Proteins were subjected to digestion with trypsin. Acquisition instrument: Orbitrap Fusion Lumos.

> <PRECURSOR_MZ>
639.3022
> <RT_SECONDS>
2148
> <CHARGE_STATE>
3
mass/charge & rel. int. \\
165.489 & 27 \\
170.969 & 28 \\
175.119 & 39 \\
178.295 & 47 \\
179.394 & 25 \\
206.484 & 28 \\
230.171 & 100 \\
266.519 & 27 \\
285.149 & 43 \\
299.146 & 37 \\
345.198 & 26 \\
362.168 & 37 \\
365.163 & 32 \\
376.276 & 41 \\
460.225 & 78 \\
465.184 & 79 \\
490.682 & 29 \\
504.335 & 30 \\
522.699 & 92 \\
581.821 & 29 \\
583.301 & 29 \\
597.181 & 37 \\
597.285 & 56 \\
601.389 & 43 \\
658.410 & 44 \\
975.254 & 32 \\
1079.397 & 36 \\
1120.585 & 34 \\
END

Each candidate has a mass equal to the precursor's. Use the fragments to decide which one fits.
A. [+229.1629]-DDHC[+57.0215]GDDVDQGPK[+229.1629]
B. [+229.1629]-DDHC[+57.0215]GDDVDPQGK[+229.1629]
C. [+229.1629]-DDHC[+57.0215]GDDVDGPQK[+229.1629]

The answer is C. Matched ions (b and y): 8 for A, 8 for B and 10 for C.

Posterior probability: 0.99
Assignments:
* 230.17 = cleaved tag
* 299.15 = b3(2+)
* 345.20 = b1
* 376.28 = y1
* 460.23 = b2
* 465.18 = b6(2+)
* 504.34 = y2
* 522.70 = b7(2+)
* 597.29 = b3
* 601.39 = y3
* 658.41 = y4